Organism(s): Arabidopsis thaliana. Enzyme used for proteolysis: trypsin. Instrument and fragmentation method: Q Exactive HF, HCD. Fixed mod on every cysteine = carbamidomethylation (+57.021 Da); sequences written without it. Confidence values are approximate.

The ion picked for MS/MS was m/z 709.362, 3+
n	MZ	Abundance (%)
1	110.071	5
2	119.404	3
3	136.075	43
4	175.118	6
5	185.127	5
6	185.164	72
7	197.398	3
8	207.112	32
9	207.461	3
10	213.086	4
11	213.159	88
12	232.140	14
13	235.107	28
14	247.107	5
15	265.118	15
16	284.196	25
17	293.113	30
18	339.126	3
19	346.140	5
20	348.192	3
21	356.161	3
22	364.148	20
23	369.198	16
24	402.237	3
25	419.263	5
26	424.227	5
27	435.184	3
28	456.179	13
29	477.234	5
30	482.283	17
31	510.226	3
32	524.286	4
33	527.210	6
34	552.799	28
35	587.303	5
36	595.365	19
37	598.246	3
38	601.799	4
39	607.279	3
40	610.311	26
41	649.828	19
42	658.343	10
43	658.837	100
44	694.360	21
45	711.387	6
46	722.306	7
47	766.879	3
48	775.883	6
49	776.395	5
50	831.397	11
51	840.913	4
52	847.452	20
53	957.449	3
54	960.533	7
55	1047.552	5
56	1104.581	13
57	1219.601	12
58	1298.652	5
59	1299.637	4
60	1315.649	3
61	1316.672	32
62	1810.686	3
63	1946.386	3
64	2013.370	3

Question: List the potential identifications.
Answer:
  VLAYEYAPN[Deamidated]GSLHDILHGR - confident

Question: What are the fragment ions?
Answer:
658.84,y12²⁺
213.16,b2
185.16,a2
136.08,immonium Y
1316.67,y12
207.11,int AY-CO
293.11,int YE
235.11,int AY
552.80,y10²⁺
610.31,y11²⁺
284.20,b3
694.36,y13²⁺
364.15,int AYE
847.45,y7
595.37,y5
649.83,y12-H2O²⁺
482.28,y4
369.20,y3
265.12,int YE-CO
232.14,y2
1104.58,y10
1219.60,y11
831.40,y15-H2O²⁺
960.53,y8
175.12,y1
775.88,y14²⁺
527.21,int AYEY
477.23,int LAYE
346.14,int AYE-H2O
424.23,y7²⁺
1298.65,y12-H2O
1047.55,y9
185.13,int LA
110.07,immonium H
1299.64,y12-NH3
213.09,int PN[Deamidated]
524.29,y9²⁺
601.80,y11-NH3²⁺
607.28,int PN[Deamidated]GSLH
348.19,int LAY
957.45,y17²⁺
766.88,y14-H2O²⁺

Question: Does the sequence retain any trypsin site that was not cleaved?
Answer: None.

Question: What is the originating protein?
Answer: Receptor-like cytoplasmic kinase 1 (CARK1, Q9LUT0), residues 138 to 156.